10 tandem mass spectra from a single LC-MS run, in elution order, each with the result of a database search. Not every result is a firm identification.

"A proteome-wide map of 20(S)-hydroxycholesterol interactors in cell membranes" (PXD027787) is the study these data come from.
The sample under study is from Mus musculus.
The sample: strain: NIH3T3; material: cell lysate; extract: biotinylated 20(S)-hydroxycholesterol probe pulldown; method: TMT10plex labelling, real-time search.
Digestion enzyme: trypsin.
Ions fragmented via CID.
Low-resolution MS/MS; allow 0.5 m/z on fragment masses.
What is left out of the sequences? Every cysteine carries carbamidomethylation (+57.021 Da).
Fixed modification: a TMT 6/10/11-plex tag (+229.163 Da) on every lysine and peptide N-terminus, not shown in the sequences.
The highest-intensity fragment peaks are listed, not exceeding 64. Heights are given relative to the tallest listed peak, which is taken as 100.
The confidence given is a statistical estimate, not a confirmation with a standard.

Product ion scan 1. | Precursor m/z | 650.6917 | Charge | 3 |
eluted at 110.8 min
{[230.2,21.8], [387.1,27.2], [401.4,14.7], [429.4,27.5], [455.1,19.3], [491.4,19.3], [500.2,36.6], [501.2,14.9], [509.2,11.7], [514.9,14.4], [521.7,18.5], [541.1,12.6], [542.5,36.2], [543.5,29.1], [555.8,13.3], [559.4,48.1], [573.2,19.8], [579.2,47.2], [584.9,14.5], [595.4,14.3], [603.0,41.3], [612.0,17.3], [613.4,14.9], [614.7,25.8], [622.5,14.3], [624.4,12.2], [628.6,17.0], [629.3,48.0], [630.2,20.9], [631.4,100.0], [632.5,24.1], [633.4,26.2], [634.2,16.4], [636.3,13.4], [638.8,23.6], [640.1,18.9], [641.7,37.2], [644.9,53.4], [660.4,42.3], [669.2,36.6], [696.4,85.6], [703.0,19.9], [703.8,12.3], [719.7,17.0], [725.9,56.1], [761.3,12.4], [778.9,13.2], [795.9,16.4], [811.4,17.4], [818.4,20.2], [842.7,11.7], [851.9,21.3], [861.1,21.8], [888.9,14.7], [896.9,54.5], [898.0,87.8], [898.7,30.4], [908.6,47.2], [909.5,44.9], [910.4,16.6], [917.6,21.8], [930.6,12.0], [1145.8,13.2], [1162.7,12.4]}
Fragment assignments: 631.4 = y4, 696.4 = y10++, 559.4 = b3, 818.4 = b5, 917.6 = b6, 603.0 = b8++, 660.4 = b9++, 613.4 = y4-H2O, 778.9 = b12-H2O++, 644.9 = parent-H2O+++, 632.5 = y4 isotope
Candidate peptides:
  LTDCVVMRDPASK, probability 30%
Precursor neutral mass: 1949.053 Da

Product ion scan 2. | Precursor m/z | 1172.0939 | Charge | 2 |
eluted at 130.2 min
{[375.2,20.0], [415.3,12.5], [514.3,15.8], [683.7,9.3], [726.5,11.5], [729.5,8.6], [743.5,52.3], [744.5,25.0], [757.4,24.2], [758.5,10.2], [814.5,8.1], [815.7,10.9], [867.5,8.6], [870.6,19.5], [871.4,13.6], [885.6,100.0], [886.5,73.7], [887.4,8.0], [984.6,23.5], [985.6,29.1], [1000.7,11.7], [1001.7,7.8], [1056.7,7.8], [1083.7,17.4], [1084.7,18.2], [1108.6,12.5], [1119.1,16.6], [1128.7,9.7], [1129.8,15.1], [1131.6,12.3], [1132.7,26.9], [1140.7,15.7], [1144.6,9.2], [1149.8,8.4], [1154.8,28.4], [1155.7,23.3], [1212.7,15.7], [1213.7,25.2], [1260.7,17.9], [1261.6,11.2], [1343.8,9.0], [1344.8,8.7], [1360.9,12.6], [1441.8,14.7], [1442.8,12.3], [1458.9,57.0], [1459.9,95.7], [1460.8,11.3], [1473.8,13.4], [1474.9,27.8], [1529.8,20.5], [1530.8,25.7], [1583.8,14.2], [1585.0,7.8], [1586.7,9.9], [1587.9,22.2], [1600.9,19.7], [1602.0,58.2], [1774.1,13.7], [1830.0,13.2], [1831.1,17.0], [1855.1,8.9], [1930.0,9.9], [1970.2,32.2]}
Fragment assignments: 375.2 = y3, 743.5 = y7, 814.5 = y8, 885.6 = y9, 1000.7 = y10, 1131.6 = y11, 1260.7 = y12, 1473.8 = y14, 1830.0 = y18, 415.3 = b2, 514.3 = b3, 757.4 = b6, 870.6 = b7, 984.6 = b8, 1083.7 = b9, 1212.7 = b10, 1343.8 = b11, 1458.9 = b12, 1529.8 = b13, 1600.9 = b14, 726.5 = y7-NH3, 867.5 = y9-H2O, 1441.8 = b12-NH3, 1583.8 = b14-NH3, 729.5 = a6, 744.5 = y7 isotope, 758.5 = b6 isotope, 1001.7 = y10 isotope, 1261.6 = y12 isotope, 1344.8 = b11 isotope, 1442.8 = b12-NH3 isotope, 1831.1 = y18 isotope
Candidate peptides:
  GQVGGEINVEMDAAPGVDLSR, probability 99%
Modifications: only the fixed ones
Elemental formula: C95[13C]4H164N27[15N]O35S
Bonds covered: 12 of 20
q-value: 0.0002
Precursor neutral mass: 2342.173 Da
Order not shown by the fragments: G1-Q2, G4-E6, P15-D18, L19-R21

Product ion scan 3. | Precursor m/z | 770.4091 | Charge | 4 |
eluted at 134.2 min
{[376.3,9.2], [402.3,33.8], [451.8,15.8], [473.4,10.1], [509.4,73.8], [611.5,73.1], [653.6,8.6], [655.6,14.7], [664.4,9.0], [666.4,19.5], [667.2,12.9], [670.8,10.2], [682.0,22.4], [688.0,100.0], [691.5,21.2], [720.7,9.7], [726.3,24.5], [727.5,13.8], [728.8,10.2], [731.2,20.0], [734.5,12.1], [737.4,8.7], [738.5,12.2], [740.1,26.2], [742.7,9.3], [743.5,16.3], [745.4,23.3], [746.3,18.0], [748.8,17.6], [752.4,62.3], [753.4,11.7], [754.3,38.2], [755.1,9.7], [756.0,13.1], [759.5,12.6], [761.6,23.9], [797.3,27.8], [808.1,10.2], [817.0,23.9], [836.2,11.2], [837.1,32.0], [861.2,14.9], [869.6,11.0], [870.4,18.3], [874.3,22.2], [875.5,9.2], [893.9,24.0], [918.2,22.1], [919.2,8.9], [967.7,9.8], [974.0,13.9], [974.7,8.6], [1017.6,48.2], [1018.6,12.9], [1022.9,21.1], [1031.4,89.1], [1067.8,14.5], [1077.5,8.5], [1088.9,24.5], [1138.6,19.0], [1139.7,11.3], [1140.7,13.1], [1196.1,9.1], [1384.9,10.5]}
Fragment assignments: 376.3 = y1, 726.3 = y13++, 1140.7 = y19++, 402.3 = b2, 742.7 = b10++, 1031.4 = b17++
Candidate peptides:
  GDPGDQVKVEGSSTASSGSQLAEGK, probability 65%
Precursor neutral mass: 3077.607 Da

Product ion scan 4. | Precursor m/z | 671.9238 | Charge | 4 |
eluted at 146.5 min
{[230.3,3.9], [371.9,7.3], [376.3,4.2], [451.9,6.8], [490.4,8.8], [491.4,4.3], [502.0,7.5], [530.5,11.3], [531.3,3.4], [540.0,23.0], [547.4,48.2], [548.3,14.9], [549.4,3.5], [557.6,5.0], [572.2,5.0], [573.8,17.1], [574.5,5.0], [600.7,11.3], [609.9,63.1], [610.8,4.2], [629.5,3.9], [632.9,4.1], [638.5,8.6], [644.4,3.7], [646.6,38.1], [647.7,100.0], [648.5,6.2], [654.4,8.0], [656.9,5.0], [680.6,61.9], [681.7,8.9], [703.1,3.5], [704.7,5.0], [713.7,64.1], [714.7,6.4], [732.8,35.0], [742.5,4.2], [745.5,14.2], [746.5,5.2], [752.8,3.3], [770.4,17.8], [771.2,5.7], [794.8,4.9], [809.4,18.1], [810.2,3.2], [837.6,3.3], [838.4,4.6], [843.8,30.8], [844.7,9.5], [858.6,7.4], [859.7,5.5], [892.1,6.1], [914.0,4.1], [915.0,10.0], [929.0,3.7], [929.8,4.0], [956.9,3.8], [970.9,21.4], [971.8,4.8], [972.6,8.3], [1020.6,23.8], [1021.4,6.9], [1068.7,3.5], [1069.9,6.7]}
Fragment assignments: 376.3 = y1, 490.4 = y2, 547.4 = y3, 646.6 = y4, 745.5 = y5, 858.6 = y6, 1068.7 = y8, 770.4 = y10++, 892.1 = y12++, 956.9 = y13++, 638.5 = y13+++, 573.8 = b6++, 809.4 = b8++, 540.0 = b8+++, 609.9 = b10+++, 970.9 = b11++, 647.7 = b11+++, 1020.6 = b12++, 680.6 = b12+++, 1069.9 = b13++, 713.7 = b13+++, 732.8 = b14+++, 530.5 = y3-NH3, 629.5 = y4-NH3, 548.3 = y3 isotope, 746.5 = y5 isotope
Candidate peptides:
  VKSEEDKIPLLVVGNK, probability 99%
Modifications: only the fixed ones
Elemental formula: C111[13C]16H218N24[15N]4O33
Bonds covered: 10 of 15
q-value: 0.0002
Precursor neutral mass: 2683.666 Da
Order not shown by the fragments: V1-S3, E5-D6, K7-I8, P9-L10

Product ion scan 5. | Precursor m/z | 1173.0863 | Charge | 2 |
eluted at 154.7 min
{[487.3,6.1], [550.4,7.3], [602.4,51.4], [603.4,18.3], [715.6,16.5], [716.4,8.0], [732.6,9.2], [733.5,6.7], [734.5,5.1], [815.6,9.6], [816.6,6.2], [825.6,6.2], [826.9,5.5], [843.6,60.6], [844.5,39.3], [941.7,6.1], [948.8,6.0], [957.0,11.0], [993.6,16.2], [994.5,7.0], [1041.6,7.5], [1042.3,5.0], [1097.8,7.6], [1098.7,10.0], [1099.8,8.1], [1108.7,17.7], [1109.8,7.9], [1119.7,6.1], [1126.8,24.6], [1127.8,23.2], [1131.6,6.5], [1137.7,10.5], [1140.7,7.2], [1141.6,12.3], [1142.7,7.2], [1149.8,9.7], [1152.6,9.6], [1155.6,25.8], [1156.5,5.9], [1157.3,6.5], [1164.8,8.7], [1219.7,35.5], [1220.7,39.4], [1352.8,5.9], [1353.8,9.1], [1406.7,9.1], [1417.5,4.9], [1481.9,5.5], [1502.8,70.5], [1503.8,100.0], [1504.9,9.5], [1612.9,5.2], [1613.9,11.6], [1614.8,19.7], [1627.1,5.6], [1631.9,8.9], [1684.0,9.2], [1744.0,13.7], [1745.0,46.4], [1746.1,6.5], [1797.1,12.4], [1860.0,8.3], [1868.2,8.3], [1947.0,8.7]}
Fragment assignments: 550.4 = y5, 734.5 = y7, 993.6 = y9, 1219.7 = y11, 1502.8 = y13, 1744.0 = y15, 487.3 = b3, 602.4 = b4, 715.6 = b5, 843.6 = b6, 1126.8 = b8, 1352.8 = b10, 1612.9 = y14-H2O, 1613.9 = y14-NH3, 825.6 = b6-H2O, 1108.7 = b8-H2O, 815.6 = a6, 1098.7 = a8, 603.4 = b4 isotope, 844.5 = b6 isotope, 994.5 = y9 isotope
Candidate peptides:
  GLSDLQPWPEQMAIACGSR, probability 90%
Modifications: only the fixed ones
Elemental formula: C98[13C]4H162N27[15N]O31S2
Bonds covered: 8 of 18
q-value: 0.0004
Precursor neutral mass: 2344.158 Da
Order not shown by the fragments: G1-S3, P7-W8, P9-E10, Q11-M12, A13-I14, A15-R19

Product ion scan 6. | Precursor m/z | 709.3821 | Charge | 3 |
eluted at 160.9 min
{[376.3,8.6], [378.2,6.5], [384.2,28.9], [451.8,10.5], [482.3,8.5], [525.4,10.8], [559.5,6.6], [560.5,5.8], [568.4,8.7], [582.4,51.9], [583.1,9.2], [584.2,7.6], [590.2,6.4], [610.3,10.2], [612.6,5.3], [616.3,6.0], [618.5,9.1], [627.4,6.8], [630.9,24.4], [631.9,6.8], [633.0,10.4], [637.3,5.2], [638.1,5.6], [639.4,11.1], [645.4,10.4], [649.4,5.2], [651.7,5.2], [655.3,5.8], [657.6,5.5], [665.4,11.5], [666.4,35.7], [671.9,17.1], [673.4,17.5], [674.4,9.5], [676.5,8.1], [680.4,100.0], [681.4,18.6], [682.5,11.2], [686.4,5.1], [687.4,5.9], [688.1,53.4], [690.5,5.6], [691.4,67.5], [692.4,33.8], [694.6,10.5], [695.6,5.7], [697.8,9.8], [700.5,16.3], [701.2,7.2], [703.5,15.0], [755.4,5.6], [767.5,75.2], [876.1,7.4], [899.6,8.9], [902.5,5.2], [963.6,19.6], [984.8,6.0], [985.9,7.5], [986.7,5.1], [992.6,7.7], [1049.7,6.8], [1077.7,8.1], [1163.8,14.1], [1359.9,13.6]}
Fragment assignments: 376.3 = y1, 767.5 = y4, 384.2 = y4++, 963.6 = y6, 482.3 = y6++, 1077.7 = y7, 686.4 = y9++, 618.5 = b4, 378.2 = b5++, 902.5 = b6, 451.8 = b6++, 1049.7 = b7, 525.4 = b7++, 1163.8 = b8, 582.4 = b8++, 630.9 = b9++, 1359.9 = b10, 680.4 = b10++, 703.5 = parent-H2O+++
Candidate peptides:
  FAGLHFFNPVPM[+15.9949]M[+15.9949]K, probability 99%
Modifications: oxidation on M12 and oxidation on M13
Elemental formula: C95[13C]8H154N20[15N]2O22S2
Bonds covered: 8 of 13
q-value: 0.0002
Precursor neutral mass: 2125.124 Da
Order not shown by the fragments: F1-L4, P11-M13

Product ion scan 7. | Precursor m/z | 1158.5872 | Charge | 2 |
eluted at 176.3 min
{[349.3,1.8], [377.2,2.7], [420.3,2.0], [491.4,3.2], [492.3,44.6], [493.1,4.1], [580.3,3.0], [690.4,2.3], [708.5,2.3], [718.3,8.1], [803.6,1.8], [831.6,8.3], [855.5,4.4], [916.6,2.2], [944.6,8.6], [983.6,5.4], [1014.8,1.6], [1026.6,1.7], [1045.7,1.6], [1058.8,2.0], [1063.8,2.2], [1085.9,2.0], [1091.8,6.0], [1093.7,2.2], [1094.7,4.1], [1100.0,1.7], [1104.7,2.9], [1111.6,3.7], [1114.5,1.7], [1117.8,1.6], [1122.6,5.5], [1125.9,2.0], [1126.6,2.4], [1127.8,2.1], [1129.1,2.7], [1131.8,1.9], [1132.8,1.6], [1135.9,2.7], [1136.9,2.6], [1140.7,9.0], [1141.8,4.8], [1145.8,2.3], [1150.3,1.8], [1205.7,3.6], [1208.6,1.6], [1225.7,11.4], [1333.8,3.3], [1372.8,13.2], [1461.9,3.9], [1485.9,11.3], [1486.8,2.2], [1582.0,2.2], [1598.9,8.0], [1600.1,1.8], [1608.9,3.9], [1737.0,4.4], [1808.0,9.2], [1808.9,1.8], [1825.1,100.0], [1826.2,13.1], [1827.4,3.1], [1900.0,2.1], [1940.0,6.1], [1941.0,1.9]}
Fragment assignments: 580.3 = y4, 708.5 = y5, 855.5 = y6, 983.6 = y7, 1111.6 = y8, 1225.7 = y9, 1372.8 = y10, 1485.9 = y11, 1598.9 = y12, 1825.1 = y14, 1940.0 = y15, 377.2 = b1, 492.3 = b2, 718.3 = b4, 831.6 = b5, 944.6 = b6, 1091.8 = b7, 1205.7 = b8, 1333.8 = b9, 1461.9 = b10, 1608.9 = b11, 1737.0 = b12, 1900.0 = b13, 1093.7 = y8-H2O, 1094.7 = y8-NH3, 1582.0 = y12-NH3, 1808.0 = y14-NH3, 916.6 = a6, 1063.8 = a7, 1486.8 = y11 isotope, 1600.1 = y12 isotope, 1808.9 = y14-NH3 isotope, 1826.2 = y14 isotope, 1941.0 = y15 isotope
Candidate peptides:
  FDPELLFNQQFQYQNR, probability 99%
Modifications: only the fixed ones
Elemental formula: C104[13C]4H155N26[15N]O30
Bonds covered: 12 of 15
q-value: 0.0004
Precursor neutral mass: 2315.160 Da
Order not shown by the fragments: P3-E4, Q14-R16

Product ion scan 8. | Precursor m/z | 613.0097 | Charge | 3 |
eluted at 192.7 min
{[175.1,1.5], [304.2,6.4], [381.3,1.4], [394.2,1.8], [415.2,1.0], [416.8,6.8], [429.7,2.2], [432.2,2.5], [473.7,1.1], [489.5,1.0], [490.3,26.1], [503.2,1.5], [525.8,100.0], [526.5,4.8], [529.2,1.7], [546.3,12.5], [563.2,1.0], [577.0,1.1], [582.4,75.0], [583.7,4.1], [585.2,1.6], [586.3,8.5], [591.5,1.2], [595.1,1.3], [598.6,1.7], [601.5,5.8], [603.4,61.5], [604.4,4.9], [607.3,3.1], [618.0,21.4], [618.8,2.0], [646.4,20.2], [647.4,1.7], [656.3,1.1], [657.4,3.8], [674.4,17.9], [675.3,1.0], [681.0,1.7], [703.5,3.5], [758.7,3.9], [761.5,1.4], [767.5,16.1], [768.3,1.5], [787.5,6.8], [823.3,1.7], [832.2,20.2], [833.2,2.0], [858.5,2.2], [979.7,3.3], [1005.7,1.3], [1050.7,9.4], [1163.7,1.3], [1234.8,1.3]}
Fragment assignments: 304.2 = y2, 432.2 = y3, 546.3 = y4, 603.4 = y5, 674.4 = y6, 787.5 = y7, 858.5 = y8, 429.7 = y8++, 416.8 = b6++, 979.7 = b7, 490.3 = b7++, 1050.7 = b8, 525.8 = b8++, 1163.7 = b9, 582.4 = b9++, 1234.8 = b10, 618.0 = b10++, 646.4 = b11++, 767.5 = b13++, 832.2 = b14++, 586.3 = y5-NH3, 657.4 = y6-NH3, 758.7 = b13-H2O++, 607.3 = parent-H2O+++, 604.4 = y5 isotope, 675.3 = y6 isotope
Candidate peptides:
  ALLAYAFALAGNQER, probability 99%
Modifications: only the fixed ones
Elemental formula: C81[13C]4H134N21[15N]O23
Bonds covered: 9 of 14
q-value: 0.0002
Precursor neutral mass: 1836.007 Da
Order not shown by the fragments: A1-A6

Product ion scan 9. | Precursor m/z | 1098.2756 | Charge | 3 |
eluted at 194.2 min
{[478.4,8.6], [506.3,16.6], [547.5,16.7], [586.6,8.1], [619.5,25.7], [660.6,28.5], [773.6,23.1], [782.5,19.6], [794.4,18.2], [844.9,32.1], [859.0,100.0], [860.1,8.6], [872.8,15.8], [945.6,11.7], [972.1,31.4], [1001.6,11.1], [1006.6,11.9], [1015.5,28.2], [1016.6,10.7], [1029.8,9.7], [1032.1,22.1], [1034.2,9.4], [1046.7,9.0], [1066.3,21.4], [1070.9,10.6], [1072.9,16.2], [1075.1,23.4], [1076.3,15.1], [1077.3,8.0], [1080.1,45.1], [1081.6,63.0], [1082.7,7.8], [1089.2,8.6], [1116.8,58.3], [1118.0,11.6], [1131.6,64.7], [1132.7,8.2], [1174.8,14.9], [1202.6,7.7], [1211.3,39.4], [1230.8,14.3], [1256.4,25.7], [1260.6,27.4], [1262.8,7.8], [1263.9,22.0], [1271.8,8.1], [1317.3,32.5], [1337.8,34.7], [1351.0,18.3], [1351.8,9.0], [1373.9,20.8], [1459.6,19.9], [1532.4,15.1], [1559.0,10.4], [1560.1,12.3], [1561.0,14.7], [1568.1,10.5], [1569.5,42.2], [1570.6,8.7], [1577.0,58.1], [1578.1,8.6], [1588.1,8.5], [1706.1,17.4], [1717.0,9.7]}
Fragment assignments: 547.5 = y3, 660.6 = y4, 773.6 = y5, 872.8 = y6, 1116.8 = y8, 1263.9 = y9, 1351.0 = y10, 1577.0 = y12, 1706.1 = y13, 1081.6 = y15++, 1174.8 = y17++, 1256.4 = y18++, 1337.8 = y19++, 506.3 = b2, 619.5 = b3, 782.5 = b4, 945.6 = b5, 1131.6 = b7, 1230.8 = b8, 1588.1 = b9, 1717.0 = b10, 859.0 = b10++, 972.1 = b12++, 1015.5 = b13++, 1089.2 = b14++, 1211.3 = b16++, 1260.6 = b17++, 1317.3 = b18++, 1373.9 = b19++, 1459.6 = b21++, 1559.0 = y12-H2O, 1072.9 = y15-H2O++, 1006.6 = b13-H2O++, 1080.1 = b14-H2O++, 478.4 = a2, 1132.7 = b7 isotope, 1578.1 = y12 isotope
Candidate peptides:
  EFIYYADVKEPESFPFVILGNK, probability 99%
Modifications: only the fixed ones
Elemental formula: C150[13C]12H241N28[15N]3O41
Bonds covered: 16 of 21
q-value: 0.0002
Precursor neutral mass: 3291.805 Da
Order not shown by the fragments: E1-F2, A6-D7, P11-E12, P15-F16, G20-N21

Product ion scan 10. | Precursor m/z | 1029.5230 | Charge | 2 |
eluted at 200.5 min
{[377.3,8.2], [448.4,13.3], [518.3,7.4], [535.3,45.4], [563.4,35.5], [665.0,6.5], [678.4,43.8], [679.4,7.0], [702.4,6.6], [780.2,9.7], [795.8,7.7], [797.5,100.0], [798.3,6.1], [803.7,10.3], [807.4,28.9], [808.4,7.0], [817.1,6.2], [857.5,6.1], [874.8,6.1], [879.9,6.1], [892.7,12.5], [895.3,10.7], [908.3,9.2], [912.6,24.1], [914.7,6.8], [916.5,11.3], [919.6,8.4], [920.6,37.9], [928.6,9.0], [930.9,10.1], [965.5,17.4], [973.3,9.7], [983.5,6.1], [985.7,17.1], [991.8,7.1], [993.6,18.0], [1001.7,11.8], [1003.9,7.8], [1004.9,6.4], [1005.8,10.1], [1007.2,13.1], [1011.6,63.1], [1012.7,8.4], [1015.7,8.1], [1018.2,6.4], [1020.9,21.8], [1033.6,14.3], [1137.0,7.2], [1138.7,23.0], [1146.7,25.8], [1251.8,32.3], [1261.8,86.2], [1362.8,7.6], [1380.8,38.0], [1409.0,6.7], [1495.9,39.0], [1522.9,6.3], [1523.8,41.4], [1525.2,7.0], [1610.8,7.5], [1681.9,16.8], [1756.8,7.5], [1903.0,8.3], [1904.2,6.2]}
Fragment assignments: 797.5 = y6, 912.6 = y7, 1138.7 = y9, 1251.8 = y10, 1380.8 = y11, 1495.9 = y12, 1610.8 = y13, 1681.9 = y14, 377.3 = b1, 448.4 = b2, 563.4 = b3, 678.4 = b4, 807.4 = b5, 920.6 = b6, 1033.6 = b7, 1146.7 = b8, 1261.8 = b9, 1409.0 = b10, 1523.8 = b11, 518.3 = y4-NH3, 1362.8 = y11-H2O, 1015.7 = b7-H2O, 535.3 = y4 or a3, 1020.9 = parent-H2O++, 679.4 = b4 isotope, 798.3 = y6 isotope, 808.4 = b5 isotope
Candidate peptides:
  FADDELIIDFDNFVR, probability 99%
Modifications: only the fixed ones
Elemental formula: C92[13C]4H141N20[15N]O29
Bonds covered: 11 of 14
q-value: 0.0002
Precursor neutral mass: 2057.031 Da
Order not shown by the fragments: N12-R15